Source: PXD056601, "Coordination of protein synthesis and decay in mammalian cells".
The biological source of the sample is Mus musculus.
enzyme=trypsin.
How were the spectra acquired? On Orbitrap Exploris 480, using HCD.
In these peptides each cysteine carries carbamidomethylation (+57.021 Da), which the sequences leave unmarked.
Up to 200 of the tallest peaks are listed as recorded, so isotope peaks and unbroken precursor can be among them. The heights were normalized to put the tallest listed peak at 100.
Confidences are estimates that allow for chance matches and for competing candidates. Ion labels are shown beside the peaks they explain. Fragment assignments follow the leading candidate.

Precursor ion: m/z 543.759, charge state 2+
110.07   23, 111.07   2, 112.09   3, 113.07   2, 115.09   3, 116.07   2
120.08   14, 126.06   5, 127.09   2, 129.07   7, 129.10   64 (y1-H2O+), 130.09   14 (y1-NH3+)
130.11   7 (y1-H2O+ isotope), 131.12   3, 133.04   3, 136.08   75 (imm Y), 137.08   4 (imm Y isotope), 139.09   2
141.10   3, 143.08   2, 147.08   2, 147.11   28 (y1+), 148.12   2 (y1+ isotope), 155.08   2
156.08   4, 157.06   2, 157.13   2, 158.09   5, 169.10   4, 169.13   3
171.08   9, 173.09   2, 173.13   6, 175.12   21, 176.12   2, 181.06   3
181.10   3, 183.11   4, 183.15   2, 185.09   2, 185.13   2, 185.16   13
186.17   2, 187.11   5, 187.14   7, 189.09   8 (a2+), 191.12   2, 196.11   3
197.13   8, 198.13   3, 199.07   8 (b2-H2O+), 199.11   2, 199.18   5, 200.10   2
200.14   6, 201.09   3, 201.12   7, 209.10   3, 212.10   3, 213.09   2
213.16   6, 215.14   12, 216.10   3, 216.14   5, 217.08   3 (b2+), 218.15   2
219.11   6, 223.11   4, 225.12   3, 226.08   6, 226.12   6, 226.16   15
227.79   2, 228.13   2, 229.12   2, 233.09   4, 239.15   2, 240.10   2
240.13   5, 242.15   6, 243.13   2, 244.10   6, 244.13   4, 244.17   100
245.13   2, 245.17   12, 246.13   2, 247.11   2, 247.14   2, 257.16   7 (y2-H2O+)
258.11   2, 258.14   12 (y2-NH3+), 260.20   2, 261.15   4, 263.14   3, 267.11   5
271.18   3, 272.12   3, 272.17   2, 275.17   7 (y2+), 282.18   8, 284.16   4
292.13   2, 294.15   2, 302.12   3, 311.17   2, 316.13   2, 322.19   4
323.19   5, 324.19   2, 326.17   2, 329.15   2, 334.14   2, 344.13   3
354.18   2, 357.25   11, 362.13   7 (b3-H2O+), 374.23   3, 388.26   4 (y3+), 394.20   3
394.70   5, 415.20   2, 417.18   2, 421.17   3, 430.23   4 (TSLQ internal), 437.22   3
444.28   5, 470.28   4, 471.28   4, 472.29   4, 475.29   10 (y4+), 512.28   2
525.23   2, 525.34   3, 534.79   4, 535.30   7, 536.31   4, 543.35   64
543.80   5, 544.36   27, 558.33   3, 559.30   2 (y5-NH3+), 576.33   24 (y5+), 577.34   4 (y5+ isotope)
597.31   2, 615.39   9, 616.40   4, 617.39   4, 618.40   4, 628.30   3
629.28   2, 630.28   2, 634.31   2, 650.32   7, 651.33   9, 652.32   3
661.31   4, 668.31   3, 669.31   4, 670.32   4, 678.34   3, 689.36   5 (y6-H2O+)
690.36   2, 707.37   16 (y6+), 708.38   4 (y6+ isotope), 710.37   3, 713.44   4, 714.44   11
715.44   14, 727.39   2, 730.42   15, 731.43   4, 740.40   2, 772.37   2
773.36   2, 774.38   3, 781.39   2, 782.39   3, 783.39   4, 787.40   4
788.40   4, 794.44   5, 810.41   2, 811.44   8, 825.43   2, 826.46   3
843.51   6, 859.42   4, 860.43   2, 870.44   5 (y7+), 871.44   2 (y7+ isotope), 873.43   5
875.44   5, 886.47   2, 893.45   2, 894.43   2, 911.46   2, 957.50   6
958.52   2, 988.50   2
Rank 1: ESYMTSLQK
How sure: very strong
Modifications: none
Monoisotopic mass: 1085.5063 Da
Explained intensity: 26%
Backbone bonds with an ion: 7 of 8
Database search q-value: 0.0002
Protein match: A-kinase anchor protein 9 (Akap9, Q70FJ1)
Location: 2626-2634
Organism: Mus musculus